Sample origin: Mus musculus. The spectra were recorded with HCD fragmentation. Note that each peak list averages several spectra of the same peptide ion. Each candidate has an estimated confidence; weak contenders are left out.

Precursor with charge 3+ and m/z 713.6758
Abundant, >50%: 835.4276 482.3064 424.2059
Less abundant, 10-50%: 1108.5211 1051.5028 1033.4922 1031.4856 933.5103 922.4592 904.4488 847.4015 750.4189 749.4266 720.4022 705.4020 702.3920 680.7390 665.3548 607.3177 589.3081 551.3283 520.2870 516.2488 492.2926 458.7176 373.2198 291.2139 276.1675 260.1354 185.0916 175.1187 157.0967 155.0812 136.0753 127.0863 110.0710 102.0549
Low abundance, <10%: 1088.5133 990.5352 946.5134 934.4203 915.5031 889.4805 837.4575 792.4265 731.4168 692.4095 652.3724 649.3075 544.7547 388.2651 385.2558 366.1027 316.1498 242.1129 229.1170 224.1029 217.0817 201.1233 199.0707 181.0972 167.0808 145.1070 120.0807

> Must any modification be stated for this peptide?
Yes, namely an iTRAQ 4-plex tag on the N-terminus and phosphorylation on S14.

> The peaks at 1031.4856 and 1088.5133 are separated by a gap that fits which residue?
The interval measures 57.0277 and matches glycine (G), residue mass 57.0215.

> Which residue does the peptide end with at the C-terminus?
Arginine, R.

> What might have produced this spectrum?
(itraq4)-DLFSLDSEGPSPTS(ph)PPLR, probability 99%

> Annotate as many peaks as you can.
175.1187 -> y1, 385.2558 -> y3, 482.3064 -> y4, 649.3075 -> y5, 847.4015 -> y7, 424.2059 -> y7²⁺, 1031.4856 -> y9, 516.2488 -> y9²⁺, 1088.5133 -> y10, 544.7547 -> y10²⁺, 260.1354 -> b1, 373.2198 -> b2, 520.2870 -> b3, 607.3177 -> b4, 720.4022 -> b5, 835.4276 -> b6, 922.4592 -> b7, 1051.5028 -> b8, 1108.5211 -> b9, 551.3283 -> y5-H3PO4, 276.1675 -> y5-H3PO4²⁺, 316.1498 -> y5-H2O²⁺, 652.3724 -> y6-H3PO4, 749.4266 -> y7-H3PO4, 458.7176 -> y8-H2O²⁺, 933.5103 -> y9-H3PO4, 990.5352 -> y10-H3PO4, 589.3081 -> b4-H2O, 702.3920 -> b5-H2O, 904.4488 -> b7-H2O, 1033.4922 -> b8-H2O, 492.2926 -> a3, 692.4095 -> a5, 127.0863 -> internal GP-CO, 155.0812 -> internal GP, 157.0967 -> internal PS-CO, 167.0808 -> internal PS-H2O, 185.0916 -> internal PS, 199.0707 -> internal SE-H2O, 201.1233 -> internal SL, 217.0817 -> internal SE, 224.1029 -> internal GPS-H2O, 229.1170 -> internal LD, 242.1129 -> internal GPS, 366.1027 -> internal PTS(ph), 102.0549 -> Imm-E, 120.0807 -> Imm-F, 145.1070 -> tag ion, 750.4189 -> y7-H3PO4 13C